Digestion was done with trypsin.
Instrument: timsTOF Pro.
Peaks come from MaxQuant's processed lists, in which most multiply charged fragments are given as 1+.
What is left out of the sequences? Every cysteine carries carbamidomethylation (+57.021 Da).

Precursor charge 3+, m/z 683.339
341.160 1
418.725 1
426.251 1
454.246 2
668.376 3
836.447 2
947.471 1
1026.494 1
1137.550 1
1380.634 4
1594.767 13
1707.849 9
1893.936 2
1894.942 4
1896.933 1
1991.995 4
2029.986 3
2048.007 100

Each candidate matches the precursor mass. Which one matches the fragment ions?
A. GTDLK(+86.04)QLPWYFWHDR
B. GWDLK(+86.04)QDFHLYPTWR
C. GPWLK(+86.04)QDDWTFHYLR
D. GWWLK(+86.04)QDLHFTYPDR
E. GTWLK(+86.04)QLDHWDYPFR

C
Matched b and y ions stand at 0 for A, 0 for B, 12 for C, 0 for D and 0 for E.

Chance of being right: 90%
What each peak is:
341.160 b3
418.725 y6²⁺
426.251 a4
454.246 b4
668.376 b5
836.447 y6
947.471 y13²⁺
1026.494 b8
1137.550 y8
1380.634 y10
1594.767 y11
1707.849 y12
1893.936 y13
1894.942 y13 13C
2048.007 p